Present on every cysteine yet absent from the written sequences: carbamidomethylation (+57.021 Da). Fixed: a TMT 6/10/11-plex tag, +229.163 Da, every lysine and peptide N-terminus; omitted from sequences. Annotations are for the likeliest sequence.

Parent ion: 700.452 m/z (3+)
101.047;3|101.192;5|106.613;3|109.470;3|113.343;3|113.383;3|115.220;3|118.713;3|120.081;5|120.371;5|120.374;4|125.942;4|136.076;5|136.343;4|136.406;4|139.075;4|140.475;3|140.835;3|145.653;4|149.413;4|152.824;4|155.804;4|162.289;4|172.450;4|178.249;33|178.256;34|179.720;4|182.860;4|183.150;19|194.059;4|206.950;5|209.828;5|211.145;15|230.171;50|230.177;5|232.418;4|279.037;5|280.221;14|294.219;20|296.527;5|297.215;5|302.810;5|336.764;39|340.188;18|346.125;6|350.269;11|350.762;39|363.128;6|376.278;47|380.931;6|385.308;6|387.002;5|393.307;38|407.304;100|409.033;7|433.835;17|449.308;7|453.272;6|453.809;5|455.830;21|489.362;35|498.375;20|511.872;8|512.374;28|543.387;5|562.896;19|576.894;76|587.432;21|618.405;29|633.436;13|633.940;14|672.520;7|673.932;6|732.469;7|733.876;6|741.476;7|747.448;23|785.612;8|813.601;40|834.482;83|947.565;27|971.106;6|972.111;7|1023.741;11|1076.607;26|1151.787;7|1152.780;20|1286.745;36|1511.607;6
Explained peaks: y1 +K at 376.278, y2 +L at 489.362, y3 +E at 618.405, y4 +E at 747.448, y5 +S at 834.482, y6 +I at 947.565, y7 +E at 1076.607, y9 +PI at 1286.745, b1 +K at 587.432, b1^2+ at 294.219, b2^2+ +I at 350.762, b3 +L at 813.601, b3^2+ at 407.304, b4^2+ +P at 455.830, b5 +I at 1023.741, b5^2+ at 512.374, b6 +E at 1152.780, b6^2+ at 576.894, b7^2+ +I at 633.436, b9^2+ +SE at 741.476, b9-18^2+ at 732.469, a2 at 672.520, a3 at 785.612, int LP-28 at 183.150, int LP at 211.145, int PIE at 340.188, int SEE at 346.125, int LPIE at 453.272, intact tag at 230.171, b7^2+ 13C at 633.940
Best hit: KILPIEISEELK - 99%
Explained intensity: 65%
Bonds covered: 11 of 11
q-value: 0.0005
Protein: DNA gyrase subunit A (gyrA, B8FXX1)
Protein's organism: Desulfitobacterium hafniense
Measured neutral mass: 2098.334 Da
Cleavage: one end was not made by the enzyme
Order taken from the database: none

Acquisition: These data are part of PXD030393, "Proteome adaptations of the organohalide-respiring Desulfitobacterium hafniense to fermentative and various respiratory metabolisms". The biological material was derived from Desulfitobacterium hafniense DCB-2. Experimental condition: strain: DCB-2; material: cells; extract: OFF-Gel peptide fraction; fraction: 03. Protein digestion was performed with trypsin. For these measurements the instrument was Orbitrap Fusion Lumos and fragmentation was done by HCD.